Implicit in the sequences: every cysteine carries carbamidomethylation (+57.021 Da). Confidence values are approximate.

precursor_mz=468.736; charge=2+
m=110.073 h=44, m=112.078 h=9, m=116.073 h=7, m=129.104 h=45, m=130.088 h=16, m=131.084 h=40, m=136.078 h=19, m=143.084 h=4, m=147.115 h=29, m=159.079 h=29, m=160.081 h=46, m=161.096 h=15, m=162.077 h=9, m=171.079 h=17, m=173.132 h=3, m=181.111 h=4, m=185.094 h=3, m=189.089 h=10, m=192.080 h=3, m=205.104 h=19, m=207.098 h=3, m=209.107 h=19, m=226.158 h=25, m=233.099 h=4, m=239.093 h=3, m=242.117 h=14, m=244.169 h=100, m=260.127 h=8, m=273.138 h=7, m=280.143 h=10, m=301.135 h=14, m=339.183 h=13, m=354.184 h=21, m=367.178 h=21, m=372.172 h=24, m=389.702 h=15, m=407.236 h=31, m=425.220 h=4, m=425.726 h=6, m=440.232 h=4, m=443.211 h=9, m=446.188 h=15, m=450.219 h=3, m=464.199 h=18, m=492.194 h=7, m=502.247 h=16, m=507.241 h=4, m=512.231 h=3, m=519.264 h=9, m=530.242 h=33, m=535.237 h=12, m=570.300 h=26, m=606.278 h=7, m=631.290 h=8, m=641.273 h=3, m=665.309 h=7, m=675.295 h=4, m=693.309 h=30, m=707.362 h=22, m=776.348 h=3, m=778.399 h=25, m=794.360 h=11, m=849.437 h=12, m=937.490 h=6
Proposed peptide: SAAHYYPK
Conf.: 0.99
Formula: C44H61N11O12
Calculated mass: 935.4501 Da
Matched intensity: 74%
Backbone bonds with an ion: 7 of 7
Protein's organism: Homo sapiens
Precursor neutral mass: 935.457 Da
Order not fixed by the main ion series: none
Annotation: {"244.17": "y2+", "129.10": "y1-H2O+", "110.07": "imm H", "131.08": "a2+", "530.24": "b5+", "407.24": "y3+", "693.31": "b6+", "159.08": "b2+", "147.12": "y1+", "570.30": "y4+", "778.40": "y6+", "226.16": "y2-H2O+", "372.17": "int(AHY)", "707.36": "y5+", "354.18": "y5++", "367.18": "b4+", "136.08": "imm Y", "209.11": "int(AH)", "464.20": "int(HYY)", "130.09": "y1-NH3+", "502.25": "a5+", "389.70": "y6++", "301.14": "int(HY)", "339.18": "a4+", "535.24": "int(AHYY)", "849.44": "y7+", "280.14": "int(AAH)", "443.21": "int(AAHY)", "273.14": "int(HY-CO)", "665.31": "a6+", "425.22": "y7++", "143.08": "int(AA)", "181.11": "int(AH-CO)", "675.30": "b6-H2O+", "512.23": "b5-H2O+"}

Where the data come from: The sample was taken from Homo sapiens. Tandem mass spectra were obtained by HCD.